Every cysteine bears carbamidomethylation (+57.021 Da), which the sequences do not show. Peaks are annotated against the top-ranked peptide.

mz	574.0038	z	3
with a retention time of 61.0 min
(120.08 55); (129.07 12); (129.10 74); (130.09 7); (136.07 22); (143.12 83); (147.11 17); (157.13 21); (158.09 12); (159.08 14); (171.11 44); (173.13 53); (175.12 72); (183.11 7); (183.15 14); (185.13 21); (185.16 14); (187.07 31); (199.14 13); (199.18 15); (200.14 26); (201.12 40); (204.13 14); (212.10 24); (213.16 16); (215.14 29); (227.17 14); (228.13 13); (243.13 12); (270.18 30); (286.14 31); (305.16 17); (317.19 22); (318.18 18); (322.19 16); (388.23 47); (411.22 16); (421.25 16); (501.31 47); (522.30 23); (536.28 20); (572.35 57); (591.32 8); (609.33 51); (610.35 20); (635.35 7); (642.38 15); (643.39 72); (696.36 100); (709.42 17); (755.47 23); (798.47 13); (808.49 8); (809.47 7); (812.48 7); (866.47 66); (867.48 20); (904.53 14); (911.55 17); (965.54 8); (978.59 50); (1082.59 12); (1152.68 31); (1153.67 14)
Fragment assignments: 120.08: imm. F | 157.13: a2 | 158.09: y1-NH3 | 175.12: y1 | 185.13: b2 | 270.18: LVG internal | 305.16: y2-NH3 | 322.19: y2 | 411.22: b4-NH3 | 421.25: y3 | 522.30: y4 | 591.32: y5-H2O | 609.33: y5 | 642.38: b6 | 696.36: y6 | 755.47: b7 | 866.47: y8 | 911.55: b9 | 965.54: y9
First choice: IADKTLLVGLSSTVFR (0.99)
Chemical formula: C78H134N20O23
Precursor error: -2.0 ppm
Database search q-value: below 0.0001
Protein match: Calcineurin-like phosphoesterase domain-containing protein (PTTT1_LOCUS41649, A0A8J9SC46)
Protein positions: 163-178
Organism: Phaeodactylum tricornutum
Residues whose order the peaks leave open: I1-A2, D3-L6

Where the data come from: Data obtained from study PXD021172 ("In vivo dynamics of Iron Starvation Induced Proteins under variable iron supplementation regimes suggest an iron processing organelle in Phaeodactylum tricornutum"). The sample is from Phaeodactylum tricornutum. Experimental condition: material: cells. enzyme=trypsin. For these measurements the instrument was Q Exactive Plus.